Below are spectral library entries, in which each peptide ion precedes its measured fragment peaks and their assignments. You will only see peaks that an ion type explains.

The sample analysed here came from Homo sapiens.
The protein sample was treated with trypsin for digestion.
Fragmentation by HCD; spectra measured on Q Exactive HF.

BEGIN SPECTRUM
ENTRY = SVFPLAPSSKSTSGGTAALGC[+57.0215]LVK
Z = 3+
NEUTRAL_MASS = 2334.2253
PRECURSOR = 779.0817
• 120.0810(94) imm F
• 129.1023(25) y1-H2O
• 130.0865(13) y1-NH3
• 147.1129(20) y1
• 159.1128(64) a2
• 183.1494(66) PL-CO internal
• 187.1078(50) b2
• 211.1441(68) PL internal
• 216.1346(13) SK internal
• 217.1341(13) FP-CO internal
• 245.1282(15) FP internal
• 246.1817(15) y2
• 282.1808(55) PLA internal
• 331.1439(10) LGC[+57.0215] internal
• 334.1767(13) b3
• 358.2141(11) FPL internal
• 359.2656(6) y3
• 400.2197(21) PSSK internal
• 429.2498(13) FPLA internal
• 519.2949(7) y4
• 576.3160(36) y5
• 588.2956(6) PSSKST internal
• 689.4002(22) y6
• 725.3856(6) y15 2+
• 760.4324(24) y7
• 768.9033(8) y16 2+
• 812.4147(8) y17 2+
• 831.4802(16) y8
• 851.9398(13) y18-H2O 2+
• 860.9481(100) y18 2+
• 887.4607(10) y19-H2O 2+
• 896.4673(51) y19 2+
• 953.0045(14) y20 2+
• 989.5461(9) y10
• 1001.5359(39) y21 2+
• 1046.5691(20) y11
• 1133.5972(23) y12
• 1234.6483(21) y13
• 1303.6571(6) y14-H2O
• 1321.6796(39) y14
END SPECTRUM
Est. probability: 0.99

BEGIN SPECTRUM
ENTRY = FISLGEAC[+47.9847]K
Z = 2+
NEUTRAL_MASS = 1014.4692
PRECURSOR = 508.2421
• 120.0811(100) imm F
• 129.1022(8) y1-H2O
• 130.0863(9) y1-NH3
• 147.1129(30) y1
• 173.1286(8) IS-CO internal
• 187.0715(4) GE internal
• 201.1238(8) IS internal
• 233.1649(98) a2
• 258.1080(8) GEA internal
• 258.1440(4) SLG internal
• 261.1593(17) b2
• 280.0967(3) y2-H2O
• 298.1068(51) y2
• 300.1551(2) LGE internal
• 330.1810(10) b3-H2O
• 348.1914(6) b3
• 369.1428(47) y3
• 371.1917(2) LGEA internal
• 387.1873(4) SLGE internal
• 480.1761(12) y4-H2O
• 498.1836(2) y4
• 537.1976(2) y5-H2O
• 555.2075(40) y5
• 668.2934(6) y6
• 737.3095(2) y7-H2O
• 755.3240(11) y7
END SPECTRUM
Est. probability: 0.90